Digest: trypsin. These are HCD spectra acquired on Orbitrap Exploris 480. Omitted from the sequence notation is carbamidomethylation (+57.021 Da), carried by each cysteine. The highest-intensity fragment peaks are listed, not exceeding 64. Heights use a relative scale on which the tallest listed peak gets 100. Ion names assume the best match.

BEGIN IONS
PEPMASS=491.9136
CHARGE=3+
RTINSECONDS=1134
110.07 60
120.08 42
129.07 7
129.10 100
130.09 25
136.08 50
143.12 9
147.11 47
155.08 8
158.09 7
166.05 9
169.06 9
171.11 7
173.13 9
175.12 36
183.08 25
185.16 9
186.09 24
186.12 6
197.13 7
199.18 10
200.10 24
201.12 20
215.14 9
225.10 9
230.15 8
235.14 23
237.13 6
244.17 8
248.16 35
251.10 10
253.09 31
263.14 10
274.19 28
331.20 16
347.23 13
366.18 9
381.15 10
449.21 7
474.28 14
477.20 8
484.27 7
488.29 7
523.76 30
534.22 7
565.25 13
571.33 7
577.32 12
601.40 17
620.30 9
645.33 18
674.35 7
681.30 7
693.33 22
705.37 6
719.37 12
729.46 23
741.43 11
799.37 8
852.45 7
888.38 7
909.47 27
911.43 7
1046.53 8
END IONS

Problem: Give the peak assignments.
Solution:
147.11 y1 +K
248.16 y2 +T
347.23 y3 +V
577.32 y5 +TE
705.37 y6 +Q
852.45 y7 +F
909.47 y8 +G
1046.53 y9 +H
523.76 y9++
200.10 b2 +AQ
449.21 b8++
129.10 y1-H2O
130.09 y1-NH3
230.15 y2-H2O
693.33 y12-NH3++
183.08 b2-NH3
366.18 int EVH
110.07 immonium H
120.08 immonium F

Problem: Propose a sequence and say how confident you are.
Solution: AQEVHGFQTEVTK, confident

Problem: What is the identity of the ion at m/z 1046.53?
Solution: What appears at m/z 1046.53 is y9, namely the last 9 residues (HGFQTEVTK), charge 1+.